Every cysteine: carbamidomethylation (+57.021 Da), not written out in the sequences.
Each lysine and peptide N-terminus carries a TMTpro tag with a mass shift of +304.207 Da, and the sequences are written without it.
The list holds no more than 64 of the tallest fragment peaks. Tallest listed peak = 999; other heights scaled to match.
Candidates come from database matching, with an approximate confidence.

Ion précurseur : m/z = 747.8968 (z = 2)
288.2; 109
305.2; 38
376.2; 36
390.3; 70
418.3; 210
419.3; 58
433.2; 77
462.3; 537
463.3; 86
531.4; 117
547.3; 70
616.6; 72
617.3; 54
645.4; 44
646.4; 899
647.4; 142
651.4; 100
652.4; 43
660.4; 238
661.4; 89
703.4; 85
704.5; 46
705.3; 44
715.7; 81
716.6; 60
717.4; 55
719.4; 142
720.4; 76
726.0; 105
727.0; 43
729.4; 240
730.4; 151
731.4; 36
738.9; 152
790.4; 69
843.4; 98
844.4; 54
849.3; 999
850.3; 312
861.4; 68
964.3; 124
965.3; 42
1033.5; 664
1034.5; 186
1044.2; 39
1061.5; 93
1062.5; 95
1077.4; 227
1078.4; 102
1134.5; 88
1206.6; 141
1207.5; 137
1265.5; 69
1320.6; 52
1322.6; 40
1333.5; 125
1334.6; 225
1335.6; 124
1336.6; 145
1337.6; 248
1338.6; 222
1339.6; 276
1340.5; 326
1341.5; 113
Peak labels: 462.3: y3, 849.3: y8, 964.3: y9, 1077.4: y10, 418.3: b1, 531.4: b2, 646.4: b3, 703.4: b4, 790.4: b5, 861.4: b6, 1033.5: b8, 1134.5: b9, 1320.6: b10, 843.4: b6-18, 390.3: a1, 738.9: prec-18^2+, 419.3: b1 13C, 463.3: y3 13C, 647.4: b3 13C, 704.5: b4 13C, 850.3: y8 13C, 965.3: y9 13C, 1034.5: b8 13C, 1078.4: y10 13C
Possible sequences:
- LLN[Deamidated]GSAGDTWR | 98%
Modified residues: deamidation on N3
Precursor mass error: -0.6 ppm
Matched intensity: 55%
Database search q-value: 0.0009
Species: Homo sapiens
Precursor neutral mass: 1493.779 Da
Stretches of unproven order: G7-D8

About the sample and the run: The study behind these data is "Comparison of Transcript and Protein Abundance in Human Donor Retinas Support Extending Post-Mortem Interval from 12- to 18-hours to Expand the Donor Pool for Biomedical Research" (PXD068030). The sample was sourced from Homo sapiens. Digestion: trypsin. Instrument: Orbitrap Eclipse (fragmentation by CID). Low-resolution MS/MS; allow 0.5 m/z on fragment masses.